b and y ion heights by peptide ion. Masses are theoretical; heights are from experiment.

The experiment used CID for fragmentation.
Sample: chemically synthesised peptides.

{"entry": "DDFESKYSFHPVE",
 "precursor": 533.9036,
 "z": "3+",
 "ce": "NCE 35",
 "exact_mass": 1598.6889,
 "ms2": [[685.325,100,"y11 2+"],[726.825,37,"b12 2+"],[611.791,19,"y10 2+"],[547.269,17,"y9 2+"],[231.061,12,"b2"],[628.309,10,"y5"],[628.765,10,"b10 2+"],[715.341,10,"y6"],[507.172,5,"b4"],[439.706,4,"y7 2+"],[677.291,4,"b11 2+"],[344.182,4,"y3"],[378.130,4,"b3"],[878.404,4,"y7"],[722.299,3,"b6"],[443.185,3,"b7 2+"],[481.241,3,"y4"],[594.204,3,"b5"],[361.653,3,"b6 2+"],[503.753,3,"y8 2+"],[358.174,2,"y6 2+"],[885.362,1,"b7"],[742.838,1,"y12 2+"],[314.658,1,"y5 2+"],[241.124,1,"y4 2+"],[560.235,1,"b9 2+"],[247.129,1,"y2"],[972.395,1,"b8"],[1093.531,1,"y9"],[1119.463,1,"b9"],[1256.522,1,"b10"],[1006.499,1,"y8"],[148.060,1,"y1"]]}

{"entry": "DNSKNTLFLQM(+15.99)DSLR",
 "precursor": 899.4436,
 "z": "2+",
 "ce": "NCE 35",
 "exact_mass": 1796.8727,
 "ms2": [[878.440,100,"y7"],[1025.508,71,"y8"],[841.930,51,"y14 2+"],[1353.683,42,"y11"],[1239.640,33,"y10"],[765.356,32,"y6"],[1138.593,29,"y9"],[375.235,24,"y3"],[784.909,18,"y13 2+"],[773.379,17,"b7"],[1033.531,16,"b9"],[1423.652,15,"b12"],[637.297,15,"y5"],[741.393,15,"y12 2+"],[755.846,15,"b13 2+"],[920.447,14,"b8"],[1161.590,10,"b10"],[559.247,10,"b5"],[660.295,8,"b6"],[1623.768,7,"b14"],[490.262,5,"y4"],[812.388,5,"b14 2+"],[677.345,4,"y11 2+"],[712.330,4,"b12 2+"],[581.299,4,"b10 2+"],[445.204,3,"b4"],[1308.625,3,"b11"],[517.269,2,"b9 2+"],[620.324,1,"y10 2+"],[1568.810,1,"y13"],[317.109,1,"b3"],[1481.778,1,"y12"],[1510.684,1,"b13"],[288.203,1,"y2"],[513.258,1,"y8 2+"]]}

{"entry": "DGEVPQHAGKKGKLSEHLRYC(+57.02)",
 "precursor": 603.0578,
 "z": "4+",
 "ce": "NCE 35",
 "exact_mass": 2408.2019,
 "ms2": [[302.098,100,"b3"],[746.392,49,"y19 3+"],[892.473,44,"y15 2+"],[401.167,30,"b4"],[631.819,26,"y10 2+"],[823.943,20,"y14 2+"],[788.425,19,"y13 2+"],[611.297,19,"y4"],[638.004,16,"y16 3+"],[638.006,16,"b18 3+"],[744.394,15,"b20 3+"],[748.356,15,"y5"],[498.213,14,"y3"],[498.219,14,"b5"],[374.682,13,"y5 2+"],[549.631,13,"y14 3+"],[765.399,11,"y20 3+"],[695.867,9,"y11 2+"],[402.207,8,"b12 3+"],[402.541,8,"y9 3+"],[763.337,8,"b7"],[383.200,8,"b11 3+"],[831.434,7,"b16 2+"],[539.261,6,"y8 2+"],[595.318,6,"y15 3+"],[759.914,6,"y12 2+"],[173.056,6,"b2"],[964.431,5,"y7"],[690.040,5,"b19 3+"],[723.397,5,"b14 2+"],[834.374,5,"b8"],[464.247,4,"y11 3+"],[626.278,4,"b6"],[1077.515,4,"y8"],[482.600,3,"b14 3+"],[482.719,3,"y7 2+"],[179.048,3,"y1"],[554.625,3,"b16 3+"],[766.913,3,"b15 2+"],[342.112,3,"y2"],[1005.029,2,"y17 2+"],[877.398,2,"y6"],[956.502,2,"y16 2+"],[956.505,2,"b18 2+"],[511.611,2,"b15 3+"],[439.203,2,"y6 2+"],[1019.490,1,"b10"],[446.201,1,"b9 2+"],[1262.631,1,"y10"],[250.123,1,"y5 3+"],[891.396,1,"b9"],[359.843,1,"y8 3+"],[322.148,1,"y7 3+"],[603.308,1,"y9 2+"],[340.502,1,"b10 3+"],[417.691,1,"b8 2+"],[421.549,1,"y10 3+"],[293.138,1,"y6 3+"],[1034.556,1,"b19 2+"],[382.172,1,"b7 2+"],[306.152,1,"y4 2+"],[1390.726,1,"y11"],[1205.609,1,"y9"],[1119.084,1,"y19 2+"],[1147.585,1,"b11"],[1147.595,1,"y20 2+"],[1518.821,1,"y12"],[1116.088,1,"b20 2+"],[1332.702,1,"b13"],[1445.786,1,"b14"]]}

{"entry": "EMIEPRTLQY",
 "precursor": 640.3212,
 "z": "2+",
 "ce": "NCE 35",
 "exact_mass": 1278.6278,
 "ms2": [[777.425,100,"y6"],[549.784,26,"b9 2+"],[906.468,26,"y7"],[1019.552,12,"y8"],[503.217,11,"b4"],[510.280,9,"y8 2+"],[261.090,8,"b2"],[970.503,7,"b8"],[310.140,6,"y2"],[374.174,5,"b3"],[1098.561,3,"b9"],[389.216,2,"y6 2+"],[680.373,2,"y5"],[453.738,2,"y7 2+"],[182.081,2,"y1"],[524.271,1,"y4"],[575.800,1,"y9 2+"],[756.371,1,"b6"],[857.419,1,"b7"],[423.224,1,"y3"],[600.270,1,"b5"],[429.213,1,"b7 2+"],[1150.593,1,"y9"],[378.689,1,"b6 2+"]]}

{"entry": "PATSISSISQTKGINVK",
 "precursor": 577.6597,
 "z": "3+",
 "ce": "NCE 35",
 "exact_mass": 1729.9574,
 "ms2": [[781.941,100,"y15 2+"],[731.417,31,"y14 2+"],[817.460,30,"y16 2+"],[631.359,29,"y12 2+"],[687.901,12,"y13 2+"],[530.330,7,"y5"],[557.293,6,"b6"],[487.785,5,"y9 2+"],[587.843,5,"y11 2+"],[270.145,5,"b3"],[759.472,4,"y7"],[658.425,4,"y6"],[470.261,3,"b5"],[974.563,3,"y9"],[544.327,3,"y10 2+"],[169.097,3,"b2"],[357.177,3,"b4"],[792.933,2,"b16 2+"],[743.399,2,"b15 2+"],[360.224,2,"y3"],[444.269,2,"y8 2+"],[887.531,1,"y8"],[380.240,1,"y7 2+"],[644.325,1,"b7"],[473.308,1,"y4"],[686.378,1,"b14 2+"],[246.181,1,"y2"],[629.836,1,"b13 2+"],[1087.647,1,"y10"],[757.409,1,"b8"],[265.668,1,"y5 2+"],[1174.679,1,"y11"],[1261.711,1,"y12"],[1073.547,1,"b11"],[844.441,1,"b9"],[972.500,1,"b10"],[1201.642,1,"b12"],[1258.664,1,"b13"],[237.158,1,"y4 2+"],[1374.795,1,"y13"],[1485.791,1,"b15"]]}

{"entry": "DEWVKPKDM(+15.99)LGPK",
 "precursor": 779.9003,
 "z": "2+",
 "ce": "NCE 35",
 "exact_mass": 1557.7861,
 "ms2": [[431.156,100,"b3"],[657.866,87,"y11 2+"],[658.320,87,"b5"],[658.321,87,"b11 2+"],[722.387,68,"y12 2+"],[530.225,47,"b4"],[561.307,33,"y5"],[515.292,28,"y9 2+"],[676.333,13,"y6"],[706.848,12,"b12 2+"],[414.271,11,"y4"],[564.826,10,"y10 2+"],[245.077,9,"b2"],[301.187,7,"y3"],[755.372,6,"b6"],[451.244,5,"y8 2+"],[244.166,4,"y2"],[573.268,2,"b9 2+"],[442.237,1,"b7 2+"],[378.190,1,"b6 2+"]]}

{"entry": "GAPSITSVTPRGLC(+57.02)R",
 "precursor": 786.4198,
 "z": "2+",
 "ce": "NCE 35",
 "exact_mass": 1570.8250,
 "ms2": [[722.390,100,"y13 2+"],[713.383,33,"b8"],[758.409,29,"y6"],[505.255,27,"y4"],[1067.584,22,"b11"],[1397.721,22,"b14"],[630.348,19,"y11 2+"],[859.457,14,"y7"],[573.806,13,"y10 2+"],[1146.605,12,"y10"],[527.282,12,"b6"],[523.282,12,"y9 2+"],[1045.557,11,"y9"],[699.364,10,"b14 2+"],[1237.690,7,"b13"],[958.525,6,"y8"],[757.909,5,"y14 2+"],[479.766,5,"y8 2+"],[335.150,5,"y2"],[614.314,5,"b7"],[448.234,5,"y3"],[430.232,4,"y7 2+"],[313.151,4,"b4"],[661.356,4,"y5"],[814.430,4,"b9"],[426.235,4,"b5"],[1124.606,3,"b12"],[911.483,2,"b10"],[534.296,2,"b11 2+"],[1259.689,2,"y11"],[1443.774,2,"y13"],[619.349,2,"b13 2+"],[1346.721,1,"y12"],[226.119,1,"b3"],[1514.811,1,"y14"]]}

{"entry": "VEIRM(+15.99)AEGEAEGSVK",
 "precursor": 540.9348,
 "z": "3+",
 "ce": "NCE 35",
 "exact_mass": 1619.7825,
 "ms2": [[696.843,100,"y13 2+"],[776.378,53,"y8"],[590.314,42,"y6"],[761.364,31,"y14 2+"],[519.277,30,"y5"],[423.213,28,"b7 2+"],[688.312,26,"b13 2+"],[516.245,21,"b9 2+"],[229.118,21,"b2"],[640.301,14,"y12 2+"],[390.235,14,"y4"],[845.419,14,"b7"],[719.357,10,"y7"],[616.285,8,"b11 2+"],[716.376,8,"b6"],[451.724,7,"b8 2+"],[358.692,7,"b6 2+"],[551.763,6,"b10 2+"],[388.693,6,"y8 2+"],[905.421,6,"y9"],[902.440,4,"b8"],[498.303,4,"b4"],[645.339,3,"b5"],[342.202,2,"b3"],[295.661,2,"y6 2+"],[323.173,2,"b5 2+"],[1031.483,2,"b9"],[453.214,2,"y9 2+"],[562.250,1,"y11 2+"],[488.733,1,"y10 2+"],[360.182,1,"y7 2+"],[246.181,1,"y2"],[737.846,1,"b14 2+"],[333.213,1,"y3"],[976.458,1,"y10"],[644.796,1,"b12 2+"],[1102.520,1,"b10"],[260.142,1,"y5 2+"],[249.655,1,"b4 2+"],[1123.494,1,"y11"],[1375.616,1,"b13"],[167.110,1,"y3 2+"],[1288.584,1,"b12"]]}

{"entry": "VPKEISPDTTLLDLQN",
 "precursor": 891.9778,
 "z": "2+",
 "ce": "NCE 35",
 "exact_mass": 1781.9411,
 "ms2": [[825.951,100,"b15 2+"],[654.382,64,"b6"],[1294.725,63,"b12"],[1129.573,49,"y10"],[1181.641,44,"b11"],[567.350,43,"b5"],[1409.752,41,"b13"],[1216.606,35,"y11"],[1522.836,34,"b14"],[866.462,30,"b8"],[842.444,29,"y15 2+"],[761.922,27,"b14 2+"],[816.446,27,"y7"],[1068.557,24,"b10"],[705.380,22,"b13 2+"],[967.509,20,"b9"],[602.314,11,"y5"],[454.266,9,"b4"],[647.866,8,"b12 2+"],[715.398,8,"y6"],[374.203,8,"y3"],[751.435,8,"b7"],[917.494,7,"y8"],[591.324,5,"b11 2+"],[489.230,5,"y4"],[325.223,4,"b3"],[793.917,3,"y14 2+"],[1458.732,3,"y13"],[261.119,2,"y2"],[1586.827,2,"y14"],[1329.690,2,"y12"],[484.258,2,"b9 2+"],[1032.521,1,"y9"],[1650.895,1,"b15"],[1683.880,1,"y15"],[433.735,1,"b8 2+"]]}

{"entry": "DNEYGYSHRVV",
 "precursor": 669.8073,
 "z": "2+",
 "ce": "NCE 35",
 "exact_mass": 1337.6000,
 "ms2": [[597.347,100,"y5"],[612.294,98,"y10 2+"],[817.432,96,"y7"],[561.734,83,"b9 2+"],[611.268,75,"b10 2+"],[980.495,47,"y8"],[490.751,36,"y8 2+"],[510.315,27,"y4"],[760.410,26,"y6"],[359.120,21,"b3"],[373.256,19,"y3"],[555.272,19,"y9 2+"],[230.077,11,"b2"],[579.205,9,"b5"],[966.359,9,"b8"],[742.268,6,"b6"],[1122.460,6,"b9"],[1109.537,6,"y9"],[522.183,5,"b4"],[409.219,4,"y7 2+"],[829.300,3,"b7"],[217.155,1,"y2"],[299.177,1,"y5 2+"],[380.709,1,"y6 2+"],[1221.528,1,"b10"],[1223.580,1,"y10"]]}

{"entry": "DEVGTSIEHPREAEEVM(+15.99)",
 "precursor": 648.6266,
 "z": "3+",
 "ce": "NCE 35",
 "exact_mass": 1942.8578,
 "ms2": [[800.867,100,"y14 2+"],[850.401,95,"y15 2+"],[889.913,74,"b16 2+"],[245.077,18,"b2"],[840.379,14,"b15 2+"],[772.357,9,"y13 2+"],[721.833,9,"y12 2+"],[344.145,8,"b3"],[621.775,6,"y10 2+"],[557.253,4,"y9 2+"],[723.287,3,"y6"],[831.373,3,"b8"],[502.214,3,"b5"],[594.244,3,"y5"],[533.246,2,"b10 2+"],[702.330,2,"b7"],[401.167,2,"b4"],[678.317,2,"y11 2+"],[265.122,1,"y2"],[589.246,1,"b6"],[775.858,1,"b14 2+"],[976.440,1,"y8"],[488.724,1,"y8 2+"],[711.336,1,"b13 2+"],[879.388,1,"y7"],[968.432,1,"b9"],[523.207,1,"y4"],[394.164,1,"y3"],[1113.499,1,"y9"],[675.818,1,"b12 2+"],[440.197,1,"y7 2+"],[1242.542,1,"y10"]]}